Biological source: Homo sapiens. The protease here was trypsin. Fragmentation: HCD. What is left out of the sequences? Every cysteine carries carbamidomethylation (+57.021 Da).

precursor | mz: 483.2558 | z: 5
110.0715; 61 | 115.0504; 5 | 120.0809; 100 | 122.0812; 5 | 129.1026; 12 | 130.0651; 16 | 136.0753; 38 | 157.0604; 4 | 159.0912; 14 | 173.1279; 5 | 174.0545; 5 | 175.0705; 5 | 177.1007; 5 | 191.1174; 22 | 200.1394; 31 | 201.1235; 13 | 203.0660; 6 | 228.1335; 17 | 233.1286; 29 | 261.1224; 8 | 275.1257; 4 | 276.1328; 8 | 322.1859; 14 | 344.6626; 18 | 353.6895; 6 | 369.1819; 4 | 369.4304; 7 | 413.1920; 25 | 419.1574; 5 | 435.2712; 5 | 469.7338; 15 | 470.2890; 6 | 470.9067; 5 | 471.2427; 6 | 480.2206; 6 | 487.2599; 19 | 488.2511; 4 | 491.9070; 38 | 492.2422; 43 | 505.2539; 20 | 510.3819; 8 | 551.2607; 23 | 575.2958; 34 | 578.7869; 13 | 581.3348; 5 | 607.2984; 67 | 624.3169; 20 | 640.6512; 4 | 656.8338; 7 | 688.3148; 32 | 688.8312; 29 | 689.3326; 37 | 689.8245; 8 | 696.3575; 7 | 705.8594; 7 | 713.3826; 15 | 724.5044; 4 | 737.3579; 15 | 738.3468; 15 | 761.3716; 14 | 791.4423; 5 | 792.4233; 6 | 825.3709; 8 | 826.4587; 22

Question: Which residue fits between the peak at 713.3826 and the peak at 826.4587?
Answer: Measured gap 113.0761 versus residue mass 113.0841: a match to leucine or isoleucine (L/I).

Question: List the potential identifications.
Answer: NLELKDLLPYGFAIHHAGM[Oxidation]TR - confident, 99%

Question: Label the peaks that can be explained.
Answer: y4 480.2206; y5 551.2607; y5++ 276.1328; y6 688.3148; y6++ 344.6626; y7 825.3709; y7++ 413.1920; y8++ 469.7338; y9++ 505.2539; y10++ 578.7869; y11++ 607.2984; y12++ 688.8312; y13++ 737.3579; y13+++ 491.9070; b2 228.1335; b6 713.3826; b7 826.4587; y5-CH4SO 487.2599; y6-CH4SO 624.3169; y11-CH4SO++ 575.2958; y12-CH4SO++ 656.8338; b5-NH3 581.3348; b6-NH3 696.3575; a2 200.1394; PY-CO internal 233.1286; PY internal 261.1224; HH internal 275.1257; AIH internal 322.1859; imm(H) 110.0715; imm(F) 120.0809; imm(Y) 136.0753; y13+++ isotope 492.2422; y12++ isotope 689.3326

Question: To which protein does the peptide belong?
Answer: U5 small nuclear ribonucleoprotein 200 kDa helicase (SNRNP200, O75643), residues 771 to 791.

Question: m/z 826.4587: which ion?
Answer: Peak at m/z 826.4587, assigned b7: the first 7 residues (NLELKDL), charge 1+.